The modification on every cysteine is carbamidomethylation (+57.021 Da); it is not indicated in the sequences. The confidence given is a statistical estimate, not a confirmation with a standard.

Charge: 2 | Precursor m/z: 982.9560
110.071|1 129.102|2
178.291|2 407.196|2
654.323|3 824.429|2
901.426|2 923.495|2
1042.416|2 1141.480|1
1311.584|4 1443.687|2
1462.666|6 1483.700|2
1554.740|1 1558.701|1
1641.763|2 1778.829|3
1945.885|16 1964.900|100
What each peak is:
110.07	H immonium
129.10	y1-H2O+
407.20	y3+
901.43	y15++
923.50	b8+
1042.42	y8+
1443.69	b12+
1462.67	y12+
1558.70	b13+
1964.90	precursor+
Call: YPIEHGIITNW[+3.9949]DDMEK
Match confidence: less likely, 35%
Lower-ranked matches: another sequence or form [more likely than not, 65%]

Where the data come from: Sample from Mus musculus. Sample conditions: material: CD4+ effector T cells; extract: Strep-Tactin affinity purification of PD-1 complexes. Proteolysis was carried out with trypsin. Analysis was carried out on Orbitrap Fusion Lumos. Fragments with a clear isotope pattern were recalculated as singly charged ions.